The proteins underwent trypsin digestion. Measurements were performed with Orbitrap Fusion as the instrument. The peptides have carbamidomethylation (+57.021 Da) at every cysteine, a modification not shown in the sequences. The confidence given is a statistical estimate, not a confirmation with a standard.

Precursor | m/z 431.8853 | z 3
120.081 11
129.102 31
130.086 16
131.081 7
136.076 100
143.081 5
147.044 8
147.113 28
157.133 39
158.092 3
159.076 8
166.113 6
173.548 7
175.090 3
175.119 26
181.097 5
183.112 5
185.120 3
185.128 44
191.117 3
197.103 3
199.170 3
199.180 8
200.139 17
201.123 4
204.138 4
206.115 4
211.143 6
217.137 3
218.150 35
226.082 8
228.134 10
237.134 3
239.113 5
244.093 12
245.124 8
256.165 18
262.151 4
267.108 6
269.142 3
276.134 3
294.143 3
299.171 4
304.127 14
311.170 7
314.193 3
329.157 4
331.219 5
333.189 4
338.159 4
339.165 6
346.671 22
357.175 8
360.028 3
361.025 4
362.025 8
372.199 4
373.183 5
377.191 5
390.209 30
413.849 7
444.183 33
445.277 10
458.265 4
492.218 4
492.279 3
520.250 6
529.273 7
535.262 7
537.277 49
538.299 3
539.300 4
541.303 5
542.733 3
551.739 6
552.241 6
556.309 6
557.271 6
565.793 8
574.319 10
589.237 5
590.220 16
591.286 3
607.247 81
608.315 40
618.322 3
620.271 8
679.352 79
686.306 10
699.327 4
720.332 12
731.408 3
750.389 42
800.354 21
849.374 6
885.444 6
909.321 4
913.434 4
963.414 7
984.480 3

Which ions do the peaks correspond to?
ion	m/z
y1	147.11
y2	218.15
y4	445.28
y5	574.32
y9++	537.28
y10++	565.79
b3	377.19
b4	492.22
b5	607.25
b5++	304.13
b6	720.33
b7	849.37
b8	963.41
y1-H2O	129.10
y1-NH3	130.09
y2-H2O	200.14
y2-NH3	201.12
y5-H2O	556.31
b5-H2O	589.24
b5-NH3	590.22
int(NIA)	299.17
int(GRD)	329.16
int(IEN-H2O)	339.17
int(IEN)	357.18
int(GRDD)	444.18
imm Y	136.08

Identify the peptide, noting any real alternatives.
1. YGRDDIENIAK (confidence 99%)

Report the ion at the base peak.
m/z 136.076: imm Y, the immonium ion of tyrosine.

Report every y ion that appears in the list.
y1, y2, y4, y5, y9 and y10.

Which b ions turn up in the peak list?
b3, b4, b5, b6, b7 and b8.